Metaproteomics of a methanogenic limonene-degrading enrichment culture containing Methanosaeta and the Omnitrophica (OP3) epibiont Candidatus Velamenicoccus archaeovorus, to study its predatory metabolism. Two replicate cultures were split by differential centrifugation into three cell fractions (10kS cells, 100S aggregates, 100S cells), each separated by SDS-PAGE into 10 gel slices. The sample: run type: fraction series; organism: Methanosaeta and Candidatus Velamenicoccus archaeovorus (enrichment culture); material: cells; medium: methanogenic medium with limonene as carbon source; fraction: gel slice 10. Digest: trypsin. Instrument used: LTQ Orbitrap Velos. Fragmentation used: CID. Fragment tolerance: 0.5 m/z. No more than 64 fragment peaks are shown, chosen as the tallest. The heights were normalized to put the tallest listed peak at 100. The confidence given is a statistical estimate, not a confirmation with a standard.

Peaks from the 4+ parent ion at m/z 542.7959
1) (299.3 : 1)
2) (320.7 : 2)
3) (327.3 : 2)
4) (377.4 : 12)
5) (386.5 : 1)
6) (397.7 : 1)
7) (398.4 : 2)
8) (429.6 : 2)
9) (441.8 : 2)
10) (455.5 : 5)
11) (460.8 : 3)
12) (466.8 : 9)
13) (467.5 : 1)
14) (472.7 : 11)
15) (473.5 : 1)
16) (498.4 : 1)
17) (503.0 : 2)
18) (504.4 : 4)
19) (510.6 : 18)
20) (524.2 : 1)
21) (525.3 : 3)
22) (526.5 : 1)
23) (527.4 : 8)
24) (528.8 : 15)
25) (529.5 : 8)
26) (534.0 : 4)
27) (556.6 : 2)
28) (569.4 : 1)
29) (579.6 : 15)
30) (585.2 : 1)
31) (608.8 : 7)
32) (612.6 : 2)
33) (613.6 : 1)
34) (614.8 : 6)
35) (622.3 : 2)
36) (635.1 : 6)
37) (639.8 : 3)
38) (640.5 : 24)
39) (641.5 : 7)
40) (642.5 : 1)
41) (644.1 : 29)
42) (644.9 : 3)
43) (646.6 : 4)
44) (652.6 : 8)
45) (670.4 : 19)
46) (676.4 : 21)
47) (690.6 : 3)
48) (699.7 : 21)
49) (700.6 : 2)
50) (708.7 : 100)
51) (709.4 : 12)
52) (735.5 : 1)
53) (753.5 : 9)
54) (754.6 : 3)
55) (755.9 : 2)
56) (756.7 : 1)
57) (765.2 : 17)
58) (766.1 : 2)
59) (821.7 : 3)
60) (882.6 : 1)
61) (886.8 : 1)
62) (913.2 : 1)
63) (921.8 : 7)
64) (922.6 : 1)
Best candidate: AAAIAELIEETFDQHGLVLK - 99%
Chemical formula: C98H158N24O31
Theoretical neutral mass: 2167.1525 Da
Matched intensity: 64%
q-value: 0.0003
Order taken from the database: A3-I4, A5-E6, F12-H15, G16-K20
Explained peaks: 327.3 [b4], 377.4 [b8++], 472.7 [y12+++], 510.6 [y13+++], 527.4 [b6], 528.8 [y9++], 529.5 [y5], 579.6 [y10++], 640.5 [b7], 641.5 [b7 isotope], 644.1 [y11++], 676.4 [y18+++], 708.7 [y12++], 753.5 [b8], 754.6 [b8 isotope], 765.2 [y13++], 821.7 [y14++]